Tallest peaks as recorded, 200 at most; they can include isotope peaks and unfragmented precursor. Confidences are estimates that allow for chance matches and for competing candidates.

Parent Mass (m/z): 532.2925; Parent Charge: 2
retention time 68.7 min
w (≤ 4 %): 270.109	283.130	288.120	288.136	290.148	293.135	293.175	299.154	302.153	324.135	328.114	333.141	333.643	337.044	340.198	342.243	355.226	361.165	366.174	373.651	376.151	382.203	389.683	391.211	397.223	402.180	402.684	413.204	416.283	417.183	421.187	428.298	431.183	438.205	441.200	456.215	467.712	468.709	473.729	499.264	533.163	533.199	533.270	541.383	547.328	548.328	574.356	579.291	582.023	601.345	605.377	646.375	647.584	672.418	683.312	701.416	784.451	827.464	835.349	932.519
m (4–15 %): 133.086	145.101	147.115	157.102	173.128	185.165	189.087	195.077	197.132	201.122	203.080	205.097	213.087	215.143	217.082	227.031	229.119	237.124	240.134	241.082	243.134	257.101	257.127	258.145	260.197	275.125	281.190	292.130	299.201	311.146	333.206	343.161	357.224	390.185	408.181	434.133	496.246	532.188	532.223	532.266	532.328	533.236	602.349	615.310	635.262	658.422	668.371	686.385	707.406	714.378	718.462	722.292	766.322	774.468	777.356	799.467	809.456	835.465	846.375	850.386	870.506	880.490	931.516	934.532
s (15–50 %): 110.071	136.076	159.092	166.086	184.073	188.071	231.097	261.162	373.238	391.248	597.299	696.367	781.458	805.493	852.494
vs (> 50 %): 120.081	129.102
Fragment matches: 166.086 -> y1 +F | 237.124 -> y2 +A | 605.377 -> y5 +RVL | 718.462 -> y6 +L | 805.493 -> y7 +S | 934.532 -> y8 +E | 615.310 -> b5 | 714.378 -> b6 +V | 827.464 -> b7 +L | 241.082 -> b2-H2O | 328.114 -> b3-H2O | 441.200 -> b4-H2O | 597.299 -> b5-H2O | 299.154 -> b5-H2O(2+) | 696.367 -> b6-H2O | 809.456 -> b7-H2O | 880.490 -> b8-H2O | 231.097 -> a2 | 686.385 -> a6 | 799.467 -> a7 | 357.224 -> int. SLR | 120.081 -> F immonium
Sequences that fit:
  EESLRVLAF (confident)
Mods: none
Molecular formula: C48H78N12O15
Precursor mass error: -0.5 ppm
Intensity explained: 30%
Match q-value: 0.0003
Measured neutral mass: 1062.570 Da
Residues the ladder does not order: none

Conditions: In terms of species, the sample is from Homo sapiens. The peptides went into the measurement without being digested by a protease. Instrument used: orbitrap.